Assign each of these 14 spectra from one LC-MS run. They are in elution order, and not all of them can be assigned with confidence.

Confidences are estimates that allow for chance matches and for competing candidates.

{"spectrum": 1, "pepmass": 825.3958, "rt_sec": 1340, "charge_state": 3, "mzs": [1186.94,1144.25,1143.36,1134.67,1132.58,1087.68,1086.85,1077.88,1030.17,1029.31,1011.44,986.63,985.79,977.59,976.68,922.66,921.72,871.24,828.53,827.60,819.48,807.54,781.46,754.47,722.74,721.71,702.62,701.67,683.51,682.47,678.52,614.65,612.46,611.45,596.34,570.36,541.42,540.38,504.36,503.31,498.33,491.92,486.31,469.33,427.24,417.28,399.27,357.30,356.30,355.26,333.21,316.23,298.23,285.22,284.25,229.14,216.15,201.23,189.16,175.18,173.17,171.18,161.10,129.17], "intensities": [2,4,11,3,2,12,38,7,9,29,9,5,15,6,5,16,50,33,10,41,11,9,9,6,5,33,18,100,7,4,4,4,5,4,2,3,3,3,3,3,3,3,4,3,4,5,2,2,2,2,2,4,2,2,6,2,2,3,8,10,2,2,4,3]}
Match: TSLDSQ[+0.9840]TSPDSPSSTPSPSPVSRR, 30%; or TSLDSQTSPDSPSSTPSPSPVSRR as its M+1 isotope, 10%
Deamidation and a 13C precursor both add about 1 Da.
Identified fragments under the best match: 161.10: a2; 171.18: b2-H2O; 175.18: y1; 189.16: b2; 284.25: b3-H2O; 399.27: b4-H2O; 417.28: b4; 486.31: b5-H2O; 491.92: y9^2; 504.36: b5; 596.34: y5-H2O; 683.51: y6-H2O; 701.67: y6; 702.62: y6 M+1; 721.71: y14^2; 781.46: y7-NH3; 819.48: p-H2O^3; 827.60: y16^2; 871.24: y17^2; 921.72: y18^2; 985.79: y19^2; 1029.31: b21^2; 1086.85: y21^2; 1143.36: y22^2

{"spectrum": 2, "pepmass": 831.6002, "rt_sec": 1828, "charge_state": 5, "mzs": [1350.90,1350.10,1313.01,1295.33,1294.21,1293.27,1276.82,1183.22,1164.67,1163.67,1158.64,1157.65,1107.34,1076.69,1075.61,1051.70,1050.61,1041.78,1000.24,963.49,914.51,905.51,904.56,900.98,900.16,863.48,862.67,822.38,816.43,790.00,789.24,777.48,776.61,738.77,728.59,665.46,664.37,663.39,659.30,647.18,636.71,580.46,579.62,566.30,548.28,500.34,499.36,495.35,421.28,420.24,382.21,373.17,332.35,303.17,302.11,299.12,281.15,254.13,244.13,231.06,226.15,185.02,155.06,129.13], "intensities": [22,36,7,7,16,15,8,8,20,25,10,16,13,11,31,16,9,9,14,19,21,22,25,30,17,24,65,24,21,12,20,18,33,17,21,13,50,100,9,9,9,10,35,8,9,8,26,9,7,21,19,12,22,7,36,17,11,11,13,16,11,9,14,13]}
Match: DDAAPNLHSEARQHEHGTNQSSVCLPSNPGVQLPAGGHPK as its M+1 isotope, 60%; or DDAAPNLHSEARQ[+0.9840]HEHGTNQSSVCLPSNPGVQLPAGGHPK, 10%; or DDAAPN[+0.9840]LHSEARQHEHGTNQSSVCLPSNPGVQLPAGGHPK, 5%
Identified fragments under the best match: 129.13: y1-H2O; 226.15: y2-H2O; 231.06: b2; 244.13: y2; 302.11: b3; 332.35: y7^2; 373.17: b4; 420.24: y4-H2O; 495.35: y5; 548.28: y6-H2O; 566.30: y6; 579.62: y12^2; 663.39: y7; 664.37: y7 M+1; 728.59: y15^2; 776.61: y8; 777.48: y8 M+1; 816.43: b8-H2O; 862.67: b24^3; 904.56: y9; 1050.61: b10; 1107.34: y32^3; 1157.65: y12; 1158.64: y12 M+1; 1183.22: b22-H2O^2; 1293.27: b24^2; 1350.10: b25^2

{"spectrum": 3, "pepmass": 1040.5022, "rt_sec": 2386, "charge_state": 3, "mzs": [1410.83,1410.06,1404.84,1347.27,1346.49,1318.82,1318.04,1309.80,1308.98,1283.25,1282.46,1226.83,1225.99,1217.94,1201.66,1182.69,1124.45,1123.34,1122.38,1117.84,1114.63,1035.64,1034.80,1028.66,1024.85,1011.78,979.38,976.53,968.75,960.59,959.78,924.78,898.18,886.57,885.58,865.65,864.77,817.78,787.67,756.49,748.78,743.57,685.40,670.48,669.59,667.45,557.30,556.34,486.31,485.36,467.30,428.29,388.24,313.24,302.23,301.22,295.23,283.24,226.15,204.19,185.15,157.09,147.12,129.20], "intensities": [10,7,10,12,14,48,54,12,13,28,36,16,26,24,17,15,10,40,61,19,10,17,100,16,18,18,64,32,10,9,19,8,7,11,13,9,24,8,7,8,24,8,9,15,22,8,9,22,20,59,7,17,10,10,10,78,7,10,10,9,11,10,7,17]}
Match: SPKDKEAEADLSFQ[+0.9840]SFHSTQTDLAPSPGK, 80%
Identified fragments: 129.20: y1-H2O; 147.12: y1; 157.09: a2 or b3^2; 185.15: b2; 204.19: y2; 283.24: y3-H2O; 295.23: b3-H2O; 301.22: y3; 313.24: b3; 388.24: y4; 428.29: b4; 467.30: y5-H2O; 485.36: y5; 486.31: y5 M+1; 556.34: y6 or b5; 667.45: b6-H2O; 685.40: b6; 743.57: y14^2; 756.49: b7; 885.58: y9; 898.18: y25^3; 924.78: y17^2; 968.75: y18^2; 979.38: y27^3; 1011.78: y28^3; 1024.85: y19^2; 1034.80: p-H2O^3; 1114.63: y11; 1182.69: y22^2; 1201.66: y12; 1225.99: b22^2; 1282.46: y24^2 or b23^2; 1318.04: b24^2; 1346.49: y25^2; 1410.06: b26^2

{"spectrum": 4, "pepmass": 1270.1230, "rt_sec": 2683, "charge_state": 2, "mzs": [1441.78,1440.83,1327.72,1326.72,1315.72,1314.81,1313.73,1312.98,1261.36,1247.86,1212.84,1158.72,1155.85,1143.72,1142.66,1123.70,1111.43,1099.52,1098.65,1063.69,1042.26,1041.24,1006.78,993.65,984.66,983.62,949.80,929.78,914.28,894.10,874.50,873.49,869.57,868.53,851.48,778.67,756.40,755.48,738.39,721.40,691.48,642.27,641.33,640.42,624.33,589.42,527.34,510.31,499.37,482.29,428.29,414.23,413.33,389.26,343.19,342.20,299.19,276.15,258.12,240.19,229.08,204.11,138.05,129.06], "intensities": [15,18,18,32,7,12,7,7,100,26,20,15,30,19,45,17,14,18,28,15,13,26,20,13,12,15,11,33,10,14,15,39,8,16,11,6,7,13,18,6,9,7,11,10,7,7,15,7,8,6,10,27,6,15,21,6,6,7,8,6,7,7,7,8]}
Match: VENALNNLDDNPSPGDRQ[+0.9840]SLLEK, 50%; or VENALNNLDDN[+0.9840]PSPGDRQSLLEK, 15%; or VENALN[+0.9840]NLDDNPSPGDRQSLLEK, 5%; or VENALNN[+0.9840]LDDNPSPGDRQSLLEK, 5%
The peaks do not settle the modification site.
Identified fragments under the best match: 129.06: y1-H2O; 229.08: b2; 258.12: y2-H2O; 276.15: y2; 343.19: b3; 389.26: y3; 414.23: b4; 499.37: a5; 510.31: b5-NH3; 527.34: b5; 589.42: y5; 624.33: b6-NH3; 641.33: b6; 721.40: y13^2; 738.39: b7-NH3; 755.48: b7; 756.40: b7 M+1; 851.48: b8-NH3; 868.53: b8; 869.57: b8 M+1; 983.62: b9; 1063.69: y19^2; 1098.65: b10; 1099.52: b10 M+1; 1155.85: y21^2; 1261.36: p-H2O^2; 1327.72: y12; 1441.78: y13

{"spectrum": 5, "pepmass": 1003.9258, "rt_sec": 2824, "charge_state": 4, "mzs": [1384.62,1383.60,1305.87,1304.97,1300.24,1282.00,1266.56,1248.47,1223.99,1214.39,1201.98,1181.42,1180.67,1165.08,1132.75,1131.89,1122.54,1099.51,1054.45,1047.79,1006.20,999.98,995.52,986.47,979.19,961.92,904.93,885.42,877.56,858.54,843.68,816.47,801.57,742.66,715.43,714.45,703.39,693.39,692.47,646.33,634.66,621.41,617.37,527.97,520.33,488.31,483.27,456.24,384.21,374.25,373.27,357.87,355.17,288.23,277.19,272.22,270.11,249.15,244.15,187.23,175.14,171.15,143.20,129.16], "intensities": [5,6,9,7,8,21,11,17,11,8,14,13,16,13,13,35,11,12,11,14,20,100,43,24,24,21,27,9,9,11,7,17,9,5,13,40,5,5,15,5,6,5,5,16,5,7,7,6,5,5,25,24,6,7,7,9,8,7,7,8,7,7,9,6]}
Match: unassigned

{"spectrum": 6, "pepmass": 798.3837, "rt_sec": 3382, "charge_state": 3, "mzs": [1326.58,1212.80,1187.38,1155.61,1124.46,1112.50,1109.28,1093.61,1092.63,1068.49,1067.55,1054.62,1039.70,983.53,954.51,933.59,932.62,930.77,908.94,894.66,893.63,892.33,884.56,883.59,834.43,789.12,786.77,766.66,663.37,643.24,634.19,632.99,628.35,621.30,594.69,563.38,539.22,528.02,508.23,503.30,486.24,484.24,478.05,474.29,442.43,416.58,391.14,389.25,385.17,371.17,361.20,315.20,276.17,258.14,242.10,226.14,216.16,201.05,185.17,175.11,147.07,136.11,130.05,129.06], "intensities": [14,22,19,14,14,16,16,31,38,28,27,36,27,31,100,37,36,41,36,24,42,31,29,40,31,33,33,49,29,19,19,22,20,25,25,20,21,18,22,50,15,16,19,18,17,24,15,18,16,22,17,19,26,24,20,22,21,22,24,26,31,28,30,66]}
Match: HQLEIFDALGSQAC[+47.9847]SNKNLEK, 80%
Identified fragments: 129.06: y1-H2O; 147.07: y1; 258.14: y2-H2O; 276.17: y2; 361.20: b3-H2O; 389.25: y3; 442.43: b7^2; 478.05: b8^2; 486.24: y4-NH3; 503.30: y4; 508.23: b4; 528.02: y9^2; 621.30: b5; 883.59: b7; 884.56: b7 M+1; 954.51: b8; 983.53: y8; 1039.70: a9; 1054.62: y9; 1067.55: b9; 1124.46: b20^2 or b10; 1326.58: y12

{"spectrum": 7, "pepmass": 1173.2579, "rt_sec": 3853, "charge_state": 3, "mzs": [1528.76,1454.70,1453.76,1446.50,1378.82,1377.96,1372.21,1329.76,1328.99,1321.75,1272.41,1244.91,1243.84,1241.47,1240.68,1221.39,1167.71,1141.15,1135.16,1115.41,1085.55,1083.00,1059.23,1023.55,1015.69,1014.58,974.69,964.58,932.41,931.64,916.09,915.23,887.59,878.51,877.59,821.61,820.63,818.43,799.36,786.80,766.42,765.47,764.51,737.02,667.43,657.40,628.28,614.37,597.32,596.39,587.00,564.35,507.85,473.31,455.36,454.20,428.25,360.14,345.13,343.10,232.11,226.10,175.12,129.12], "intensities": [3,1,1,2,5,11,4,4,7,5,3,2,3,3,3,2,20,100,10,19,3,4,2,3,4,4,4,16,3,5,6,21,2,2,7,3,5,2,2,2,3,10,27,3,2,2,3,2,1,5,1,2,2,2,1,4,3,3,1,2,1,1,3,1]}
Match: SSPQLDPLRKS[+79.9663]PTMEQAVQTASAHLPAPAPVGR, 60%; or SS[+79.9663]PQLDPLRKSPTMEQAVQTASAHLPAPAPVGR, 10%; or S[+79.9663]SPQLDPLRKSPTMEQAVQTASAHLPAPAPVGR, 5%
The peaks do not settle the modification site.
Identified fragments under the best match: 428.25: y4; 628.28: b6; 667.43: y7; 737.02: y15^2; 764.51: y8; 765.47: y8 M+1; 786.80: y16^2; 877.59: y9; 878.51: y9 M+1; 964.58: y27^3; 1014.58: y10; 1023.55: b18^2; 1085.55: y11; 1167.71: p-H2O^3; 1272.41: b24-H3PO4^2; 1328.99: b25-H3PO4^2; 1377.96: b25^2

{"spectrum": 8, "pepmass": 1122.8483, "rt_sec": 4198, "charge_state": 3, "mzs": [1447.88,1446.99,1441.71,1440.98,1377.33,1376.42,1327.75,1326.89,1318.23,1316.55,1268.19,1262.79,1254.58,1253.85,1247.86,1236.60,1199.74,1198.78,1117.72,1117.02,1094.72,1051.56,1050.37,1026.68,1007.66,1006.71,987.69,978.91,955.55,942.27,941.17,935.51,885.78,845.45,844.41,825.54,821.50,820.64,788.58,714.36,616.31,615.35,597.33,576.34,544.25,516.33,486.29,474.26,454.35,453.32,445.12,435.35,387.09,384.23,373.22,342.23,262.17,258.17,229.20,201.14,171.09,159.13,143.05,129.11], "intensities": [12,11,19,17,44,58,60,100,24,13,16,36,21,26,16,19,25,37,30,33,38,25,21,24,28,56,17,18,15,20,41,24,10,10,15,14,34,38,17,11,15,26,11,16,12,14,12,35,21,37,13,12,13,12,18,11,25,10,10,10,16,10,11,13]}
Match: VASDLEVEQNTEAVREVEMSVDDEDINSSR as its M+1 isotope, 30%; or VASDLEVEQN[+0.9840]TEAVREVEMSVDDEDINSSR, 25%; or VASDLEVEQ[+0.9840]NTEAVREVEMSVDDEDINSSR, 5%
Identified fragments under the best match: 143.05: a2; 171.09: b2; 258.17: b3; 262.17: y2; 373.22: b4; 486.29: b5; 576.34: y5; 597.33: b6-H2O; 615.35: b6; 714.36: b7; 820.64: y7; 825.54: b8-H2O; 885.78: b16^2; 935.51: y8 or b17^2; 941.17: y16^2; 1050.37: y9; 1236.60: y11; 1326.89: y23^2; 1376.42: y24^2; 1440.98: y25^2

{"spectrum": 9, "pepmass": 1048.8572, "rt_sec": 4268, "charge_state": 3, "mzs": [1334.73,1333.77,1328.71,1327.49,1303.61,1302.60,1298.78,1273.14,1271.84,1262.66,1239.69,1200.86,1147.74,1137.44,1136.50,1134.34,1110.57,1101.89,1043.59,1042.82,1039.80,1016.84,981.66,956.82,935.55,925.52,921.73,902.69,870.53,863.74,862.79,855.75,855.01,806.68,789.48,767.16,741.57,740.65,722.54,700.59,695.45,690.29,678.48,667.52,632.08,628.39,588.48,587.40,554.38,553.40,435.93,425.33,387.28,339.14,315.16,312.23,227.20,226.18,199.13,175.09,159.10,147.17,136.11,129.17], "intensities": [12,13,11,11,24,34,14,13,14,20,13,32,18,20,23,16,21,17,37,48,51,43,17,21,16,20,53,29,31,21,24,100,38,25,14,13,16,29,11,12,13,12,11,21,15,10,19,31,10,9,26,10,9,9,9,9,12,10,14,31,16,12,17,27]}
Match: TNREELNGSWDPVLAQASHLEELEHLR as its M+1 isotope, 85%; or TNREELN[+0.9840]GSWDPVLAQASHLEELEHLR, 10%
Deamidation and a 13C precursor both add about 1 Da.
Identified fragments under the best match: 159.10: immonium W; 175.09: y1; 199.13: b2-NH3; 425.33: y3; 554.38: y4; 632.08: y10^2; 667.52: y5 or y11^2; 700.59: b12^2; 767.16: y13^2; 806.68: b14^2; 921.73: y16^2; 925.52: y7; 1042.82: p-H2O^3; 1200.86: y21^2; 1262.66: y10; 1302.60: b11; 1303.61: b11 M+1; 1333.77: y11; 1334.73: y11 M+1

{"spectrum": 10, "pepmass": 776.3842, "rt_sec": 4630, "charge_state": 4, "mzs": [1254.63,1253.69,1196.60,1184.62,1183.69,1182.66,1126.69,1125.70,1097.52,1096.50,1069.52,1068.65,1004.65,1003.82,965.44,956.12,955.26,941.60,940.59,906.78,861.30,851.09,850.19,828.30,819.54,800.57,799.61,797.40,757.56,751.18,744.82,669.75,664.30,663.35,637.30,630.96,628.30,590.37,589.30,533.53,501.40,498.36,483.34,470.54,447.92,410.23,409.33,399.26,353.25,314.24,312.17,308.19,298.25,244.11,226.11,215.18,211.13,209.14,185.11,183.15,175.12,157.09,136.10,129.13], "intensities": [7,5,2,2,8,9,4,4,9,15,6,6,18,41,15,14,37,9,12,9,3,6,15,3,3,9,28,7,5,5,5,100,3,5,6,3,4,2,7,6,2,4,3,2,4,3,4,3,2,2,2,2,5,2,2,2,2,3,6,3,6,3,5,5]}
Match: AHPFTQDPAMPPLTPPN[+0.9840]TLAQLEEACRR, 40%; or AHPFTQDPAMPPLTPPNTLAQ[+0.9840]LEEACRR, 30%
The peaks do not settle the modification site.
Identified fragments under the best match: 157.09: y1-H2O; 175.12: y1; 209.14: b2; 314.24: y2-NH3; 399.26: b7^2; 447.92: b8^2; 483.34: b9^2; 669.75: y18^3; 797.40: b7; 850.19: b16^2 or y15^2; 906.78: y16^2; 955.26: y17^2; 965.44: b9; 1003.82: y18^2; 1069.52: y19^2; 1096.50: b10; 1097.52: b10 M+1

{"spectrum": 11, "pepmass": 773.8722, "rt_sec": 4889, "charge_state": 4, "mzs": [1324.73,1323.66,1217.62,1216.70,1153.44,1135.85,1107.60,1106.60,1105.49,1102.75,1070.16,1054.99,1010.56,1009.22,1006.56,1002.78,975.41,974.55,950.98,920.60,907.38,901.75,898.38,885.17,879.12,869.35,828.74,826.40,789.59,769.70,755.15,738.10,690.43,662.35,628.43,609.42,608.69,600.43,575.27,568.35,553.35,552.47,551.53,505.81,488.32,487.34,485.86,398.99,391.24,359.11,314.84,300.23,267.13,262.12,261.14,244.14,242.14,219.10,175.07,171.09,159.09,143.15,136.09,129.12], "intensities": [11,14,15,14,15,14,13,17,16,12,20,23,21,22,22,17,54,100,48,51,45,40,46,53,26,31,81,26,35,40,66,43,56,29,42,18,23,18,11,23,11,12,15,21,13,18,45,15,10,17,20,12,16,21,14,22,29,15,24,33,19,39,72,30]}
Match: GLAMEDSRNMFALFEYNGQVDKAIESR as its M+1 isotope, 95%
Identified fragments: 136.09: immonium Y; 143.15: a2; 171.09: b2; 175.07: y1; 242.14: b3; 244.14: y2-H2O; 262.12: y2; 391.24: y3; 487.34: y4-NH3; 575.27: y5; 662.35: b12^2; 690.43: y12^2; 755.15: y13^2; 828.74: y14^2; 885.17: y15^2; 907.38: y23^3; 920.60: y16^2; 950.98: y24^3; 974.55: b9 or y25^3; 1102.75: y10; 1105.49: b10; 1216.70: y11; 1323.66: b12; 1324.73: b12 M+1

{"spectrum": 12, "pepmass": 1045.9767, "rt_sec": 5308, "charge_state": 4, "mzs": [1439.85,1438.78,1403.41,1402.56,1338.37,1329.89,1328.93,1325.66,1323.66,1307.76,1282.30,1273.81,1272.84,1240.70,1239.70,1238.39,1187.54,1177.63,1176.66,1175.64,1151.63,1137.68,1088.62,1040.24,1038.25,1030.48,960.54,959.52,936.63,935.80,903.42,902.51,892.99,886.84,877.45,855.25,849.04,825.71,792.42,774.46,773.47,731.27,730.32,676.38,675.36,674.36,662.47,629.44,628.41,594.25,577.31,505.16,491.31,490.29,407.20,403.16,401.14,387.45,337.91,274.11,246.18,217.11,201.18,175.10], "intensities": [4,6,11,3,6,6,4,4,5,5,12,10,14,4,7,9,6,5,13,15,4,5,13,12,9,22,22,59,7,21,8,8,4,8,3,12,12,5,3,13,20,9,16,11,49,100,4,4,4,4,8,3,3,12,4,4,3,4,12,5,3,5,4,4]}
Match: LSHS[+79.9663]PQPPNLGDPVEHLSETSGDSLEAMSEGEVPSPFAR, 65%; or LS[+79.9663]HSPQPPNLGDPVEHLSETSGDSLEAMSEGEVPSPFAR, 25%
The peaks do not settle the modification site.
Identified fragments under the best match: 175.10: y1; 201.18: b2; 246.18: y2; 337.91: y6^2; 387.45: y7^2; 407.20: b4-H3PO4; 490.29: y4; 491.31: y4 M+1; 505.16: b4; 577.31: y5; 674.36: y6; 675.36: y6 M+1; 730.32: b6; 731.27: b6 M+1; 773.47: y7; 902.51: y8; 935.80: b26^3; 959.52: y9; 960.54: y9 M+1; 1088.62: y10; 1151.63: b10; 1175.64: y11; 1176.66: y11 M+1; 1238.39: b23^2; 1272.84: b24-H2O^2; 1323.66: b12; 1338.37: b25^2

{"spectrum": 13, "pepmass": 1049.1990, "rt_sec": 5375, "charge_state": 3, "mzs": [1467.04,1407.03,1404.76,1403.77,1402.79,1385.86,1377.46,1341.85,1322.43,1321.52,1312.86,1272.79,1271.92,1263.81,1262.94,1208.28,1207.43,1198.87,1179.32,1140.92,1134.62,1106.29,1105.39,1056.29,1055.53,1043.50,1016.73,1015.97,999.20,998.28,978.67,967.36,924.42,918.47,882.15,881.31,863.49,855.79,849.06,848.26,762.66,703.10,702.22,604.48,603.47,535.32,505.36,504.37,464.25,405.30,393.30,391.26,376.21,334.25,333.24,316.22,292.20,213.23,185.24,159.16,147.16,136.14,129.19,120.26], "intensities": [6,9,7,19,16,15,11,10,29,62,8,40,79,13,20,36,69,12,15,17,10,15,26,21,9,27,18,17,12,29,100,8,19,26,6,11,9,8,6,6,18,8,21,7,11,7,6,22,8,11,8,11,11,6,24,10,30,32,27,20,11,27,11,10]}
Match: VLYQVEGFVDKN[+0.9840]NDLLYRDLSQAMWK, 40%; or VLYQVEGFVDKNN[+0.9840]DLLYRDLSQAMWK, 35%; or VLYQVEGFVDKNNDLLYRDLSQAMWK as its M+1 isotope, 10%
Identified fragments under the best match: 120.26: immonium F; 129.19: y1-H2O; 136.14: immonium Y; 147.16: y1; 159.16: immonium W; 185.24: a2; 213.23: b2; 316.22: y2-NH3; 333.24: y2; 376.21: b3; 464.25: y3; 504.37: b4; 505.36: b4 M+1; 535.32: y4; 603.47: b5; 762.66: y12^2; 863.49: y7; 918.47: b8-H2O or y23-H2O^3; 924.42: y23^3; 978.67: y8; 1043.50: p-H2O^3; 1056.29: y17^2; 1134.62: y9; 1179.32: y19^2; 1198.87: b20^2 or y20-H2O^2; 1207.43: y20^2; 1271.92: y21^2; 1312.86: y22-H2O^2; 1321.52: y22^2; 1341.85: b23^2; 1385.86: y23^2; 1467.04: y24^2

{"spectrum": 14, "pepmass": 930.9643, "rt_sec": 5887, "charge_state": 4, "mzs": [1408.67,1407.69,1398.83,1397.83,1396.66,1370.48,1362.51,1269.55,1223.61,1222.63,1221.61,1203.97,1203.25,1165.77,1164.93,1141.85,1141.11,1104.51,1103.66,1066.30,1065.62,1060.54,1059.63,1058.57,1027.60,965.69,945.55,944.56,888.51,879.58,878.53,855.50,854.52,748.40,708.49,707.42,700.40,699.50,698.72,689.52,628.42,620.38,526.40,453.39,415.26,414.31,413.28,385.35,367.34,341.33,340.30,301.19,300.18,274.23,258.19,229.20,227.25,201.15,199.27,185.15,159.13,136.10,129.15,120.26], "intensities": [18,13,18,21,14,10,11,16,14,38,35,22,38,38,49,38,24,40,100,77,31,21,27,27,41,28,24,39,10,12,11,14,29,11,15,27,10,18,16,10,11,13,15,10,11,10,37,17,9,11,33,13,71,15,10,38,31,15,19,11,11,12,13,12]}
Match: IDALLDWVASVGSSERKPQ[+0.9840]ASLPGMEQFSGACLEK, 25%; or IDALLDWVASVGSSERKPQASLPGMEQFSGACLEK as its M+1 isotope, 5%; or IDALLDWVASVGSSER[+0.9840]KPQASLPGMEQFSGACLEK, 5%
Identified fragments under the best match: 120.26: immonium F; 129.15: y1-H2O; 159.13: immonium W; 201.15: a2; 229.20: b2; 258.19: y2-H2O; 300.18: b3; 385.35: a4; 413.28: b4; 414.31: b4 M+1; 526.40: b5; 620.38: y6; 707.42: y7; 708.49: y7 M+1; 854.52: y8; 855.50: y8 M+1; 1027.60: b19^2; 1066.30: y30^3; 1103.66: y31^3; 1164.93: y33^3; 1222.63: b12-H2O; 1223.61: b12-H2O M+1; 1269.55: y24^2; 1370.48: b26^2; 1396.66: y13

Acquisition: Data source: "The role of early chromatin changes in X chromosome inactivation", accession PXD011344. The analysed material came from Mus musculus. Experimental condition: strain: TX1072 female embryonic stem cell line or derived clone; material: embryonic stem cell nuclear extract; extract: anti-FLAG immunoprecipitation, on-bead digest. Proteins were proteolysed with trypsin. For these measurements the instrument was Orbitrap Fusion and fragmentation was done by HCD. MS2 resolution: low (0.5 m/z tolerance).